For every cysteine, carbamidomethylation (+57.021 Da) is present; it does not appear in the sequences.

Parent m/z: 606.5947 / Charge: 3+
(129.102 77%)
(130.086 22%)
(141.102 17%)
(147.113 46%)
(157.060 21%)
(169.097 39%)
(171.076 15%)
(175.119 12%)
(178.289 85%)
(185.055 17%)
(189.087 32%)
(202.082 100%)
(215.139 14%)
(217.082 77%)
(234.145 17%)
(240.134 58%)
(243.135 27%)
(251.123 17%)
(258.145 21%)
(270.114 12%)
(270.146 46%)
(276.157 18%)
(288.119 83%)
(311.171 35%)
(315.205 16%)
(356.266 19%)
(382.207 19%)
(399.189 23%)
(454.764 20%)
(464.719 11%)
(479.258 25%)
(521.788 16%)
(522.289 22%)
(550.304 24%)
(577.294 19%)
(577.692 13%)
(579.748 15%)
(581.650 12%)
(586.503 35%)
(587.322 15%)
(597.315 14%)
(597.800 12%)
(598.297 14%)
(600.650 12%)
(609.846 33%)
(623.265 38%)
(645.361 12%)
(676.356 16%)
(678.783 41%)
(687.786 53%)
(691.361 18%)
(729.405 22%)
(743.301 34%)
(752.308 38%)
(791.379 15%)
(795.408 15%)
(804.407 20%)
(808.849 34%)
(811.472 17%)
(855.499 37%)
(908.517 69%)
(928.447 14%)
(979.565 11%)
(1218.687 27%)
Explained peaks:
y1 +K	147.113
y2 +E	276.157
y6	676.356
y7 +D	791.379
y8^2 +H	464.719
y10^2 +DD	579.748
y11^2 +S	623.265
y12^2 +E	687.786
y13^2 +E	752.308
y14^2 +L	808.849
b2 +SN	202.082
y1-H2O	129.102
y1-NH3	130.086
y2-H2O	258.145
y12-H2O^2	678.783
y13-H2O^2	743.301
b2-NH3	185.055
internal GTE	288.119
Proposed peptide: SNLEESDDHDGTEIEK, 99%
Modifications: none | Formula: C72H112N20O35 | Calculated monoisotopic mass: 1816.7599 Da | Mass error: +1.3 ppm | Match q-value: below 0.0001 | Protein match: Serine/threonine-protein kinase 31 (Stk31, Q99MW1) | Location: 652-667 | Order not fixed by the main ion series: S1-N2, G11-I14

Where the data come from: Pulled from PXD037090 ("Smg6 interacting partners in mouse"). Species: Mus musculus. The digesting enzyme was trypsin. Instrument and fragmentation method: LTQ Orbitrap Elite, HCD.